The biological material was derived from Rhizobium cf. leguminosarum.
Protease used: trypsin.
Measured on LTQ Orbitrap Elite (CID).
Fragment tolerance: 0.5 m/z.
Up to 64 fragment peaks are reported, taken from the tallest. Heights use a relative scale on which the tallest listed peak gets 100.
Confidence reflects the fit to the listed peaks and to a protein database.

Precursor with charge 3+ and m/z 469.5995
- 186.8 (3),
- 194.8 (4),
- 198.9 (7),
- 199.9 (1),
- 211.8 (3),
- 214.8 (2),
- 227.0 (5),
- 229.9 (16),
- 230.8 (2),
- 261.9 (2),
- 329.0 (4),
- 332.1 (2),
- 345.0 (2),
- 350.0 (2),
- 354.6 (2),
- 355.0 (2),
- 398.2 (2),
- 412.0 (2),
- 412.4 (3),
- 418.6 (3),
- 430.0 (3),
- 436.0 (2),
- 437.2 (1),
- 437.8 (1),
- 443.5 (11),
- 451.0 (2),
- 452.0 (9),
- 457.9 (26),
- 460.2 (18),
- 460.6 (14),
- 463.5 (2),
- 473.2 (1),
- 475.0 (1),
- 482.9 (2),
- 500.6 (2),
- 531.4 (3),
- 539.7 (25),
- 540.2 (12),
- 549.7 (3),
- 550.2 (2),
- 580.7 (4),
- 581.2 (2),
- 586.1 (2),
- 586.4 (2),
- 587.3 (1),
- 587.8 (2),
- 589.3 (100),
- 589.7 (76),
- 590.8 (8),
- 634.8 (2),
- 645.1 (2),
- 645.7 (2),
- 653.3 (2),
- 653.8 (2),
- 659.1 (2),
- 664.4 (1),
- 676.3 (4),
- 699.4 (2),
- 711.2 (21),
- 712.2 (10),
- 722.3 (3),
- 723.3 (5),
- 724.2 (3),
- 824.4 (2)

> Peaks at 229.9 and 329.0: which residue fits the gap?
The gap comes to 99.1. The residue that fits is valine (V), residue mass 99.1.

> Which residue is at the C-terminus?
R = arginine.

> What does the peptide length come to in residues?
Residues: 12.

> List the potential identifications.
TQVNQHLQIGIR, probability 99%

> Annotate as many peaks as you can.
b2 (229.9) | b3 (329.0) | y3 (345.0) | y7++ (418.6) | y4 (457.9) | y9++ (539.7) | y5 (586.4) | y10++ (589.3) | y11++ (653.3) | y6 (699.4)

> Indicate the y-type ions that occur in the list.
y3, y4, y5, y6, y7, y9, y10 and y11.

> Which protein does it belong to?
AMP nucleosidase (amn, A0A6L9V1C5, Rhizobium leguminosarum), residues 463 to 474; the same sequence is also encoded elsewhere (other genes: 2).

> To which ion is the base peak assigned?
It is y10++ at m/z 589.3: the last 10 residues (VNQHLQIGIR), charge 2+.

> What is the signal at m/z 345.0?
Peak at m/z 345.0, assigned y3: the last 3 residues (GIR), charge 1+.